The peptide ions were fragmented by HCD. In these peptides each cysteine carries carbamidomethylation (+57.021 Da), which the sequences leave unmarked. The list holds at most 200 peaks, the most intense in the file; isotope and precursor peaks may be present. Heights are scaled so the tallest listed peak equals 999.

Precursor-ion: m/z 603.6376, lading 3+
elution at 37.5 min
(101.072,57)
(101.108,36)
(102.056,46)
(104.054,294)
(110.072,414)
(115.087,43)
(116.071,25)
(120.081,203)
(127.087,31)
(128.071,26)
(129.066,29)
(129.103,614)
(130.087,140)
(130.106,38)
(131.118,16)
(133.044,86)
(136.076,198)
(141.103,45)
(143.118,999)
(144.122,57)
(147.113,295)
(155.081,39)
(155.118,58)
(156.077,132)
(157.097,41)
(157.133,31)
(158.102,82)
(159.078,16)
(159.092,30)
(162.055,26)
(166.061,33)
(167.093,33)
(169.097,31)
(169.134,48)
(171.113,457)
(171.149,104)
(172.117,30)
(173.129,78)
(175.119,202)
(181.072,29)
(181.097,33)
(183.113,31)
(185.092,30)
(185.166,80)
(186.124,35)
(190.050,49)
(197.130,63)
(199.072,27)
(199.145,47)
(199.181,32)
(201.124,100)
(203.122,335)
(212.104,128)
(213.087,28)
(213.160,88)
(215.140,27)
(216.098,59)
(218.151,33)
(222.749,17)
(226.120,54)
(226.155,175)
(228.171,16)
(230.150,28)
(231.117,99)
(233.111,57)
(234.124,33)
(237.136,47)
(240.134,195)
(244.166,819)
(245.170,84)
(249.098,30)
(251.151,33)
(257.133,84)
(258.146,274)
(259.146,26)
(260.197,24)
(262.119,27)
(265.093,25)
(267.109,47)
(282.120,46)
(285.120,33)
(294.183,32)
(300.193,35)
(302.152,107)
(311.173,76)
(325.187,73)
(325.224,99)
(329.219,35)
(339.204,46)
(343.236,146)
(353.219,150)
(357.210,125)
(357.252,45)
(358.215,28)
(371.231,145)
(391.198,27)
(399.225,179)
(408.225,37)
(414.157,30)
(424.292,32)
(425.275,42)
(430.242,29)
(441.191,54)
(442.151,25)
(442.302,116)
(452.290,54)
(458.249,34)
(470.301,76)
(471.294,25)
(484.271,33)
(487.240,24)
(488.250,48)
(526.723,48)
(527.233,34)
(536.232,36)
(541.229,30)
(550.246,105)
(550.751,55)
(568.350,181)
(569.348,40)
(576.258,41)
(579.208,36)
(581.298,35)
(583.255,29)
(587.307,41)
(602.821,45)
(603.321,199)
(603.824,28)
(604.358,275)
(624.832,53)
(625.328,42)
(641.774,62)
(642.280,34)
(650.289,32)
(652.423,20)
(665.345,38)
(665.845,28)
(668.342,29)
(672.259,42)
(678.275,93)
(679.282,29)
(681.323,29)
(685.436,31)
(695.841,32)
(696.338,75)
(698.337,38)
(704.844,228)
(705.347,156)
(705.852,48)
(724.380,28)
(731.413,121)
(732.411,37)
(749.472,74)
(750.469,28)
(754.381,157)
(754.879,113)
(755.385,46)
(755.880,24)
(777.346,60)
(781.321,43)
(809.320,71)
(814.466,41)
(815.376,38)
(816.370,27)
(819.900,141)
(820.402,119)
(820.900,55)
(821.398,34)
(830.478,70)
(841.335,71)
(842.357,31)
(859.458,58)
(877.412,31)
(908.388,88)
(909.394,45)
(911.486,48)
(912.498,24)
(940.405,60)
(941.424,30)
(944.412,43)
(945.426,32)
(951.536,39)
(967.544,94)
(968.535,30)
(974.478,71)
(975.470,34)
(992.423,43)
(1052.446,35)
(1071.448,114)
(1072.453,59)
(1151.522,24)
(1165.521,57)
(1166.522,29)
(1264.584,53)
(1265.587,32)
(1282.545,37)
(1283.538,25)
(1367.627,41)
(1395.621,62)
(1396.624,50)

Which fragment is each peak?
143.118 a2+, 244.166 y2+, 129.103 y1-H2O+, 171.113 b2+, 110.072 Imm-H, 203.122 int. VM-CO, 147.113 y1+, 104.054 Imm-M, 704.844 y12++, 136.076 Imm-Y, 568.350 y5+, 226.155 y2-H2O+, 754.381 y13++, 705.347 y12++ isotope, 819.900 y14++, 130.087 y1-NH3+, 212.104 int. PN, 731.413 y6+, 820.402 y14++ isotope, 754.879 y13++ isotope, 302.152 b3+, 231.117 int. VM, 967.544 y8+, 133.044 Imm-C(cam), 245.170 y2+ isotope, 696.338 y12-NH3++, 325.187 int. PNL, 830.478 y7+, 144.122 a2+ isotope, 820.900 y14++ 2nd isotope, 624.832 y11++, 705.852 y12++ 2nd isotope, 488.250 int. YPNL, 237.136 int. HV, 755.385 y13++ 2nd isotope, 282.120 int. SGH, 357.252 y3+, 569.348 y5+ isotope, 130.106 y1-H2O+ isotope, 732.411 y6+ isotope, 101.108 Imm-K, 821.398 y14++ 3rd isotope, 484.271 y8++, 695.841 y12-H2O++, 842.357 b8+, 172.117 b2+ isotope, 471.294 y4+, 442.151 int. CSGH

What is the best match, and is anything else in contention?
AVMVCSGHHVYPNLPK [confident, 99%]

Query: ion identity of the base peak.
m/z 143.118 represents a2+, namely the first 2 residues (AV), charge 1+, minus CO.

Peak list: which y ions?
y1, y2, y3, y4, y5, y6, y7, y8, y11, y12, y13 and y14.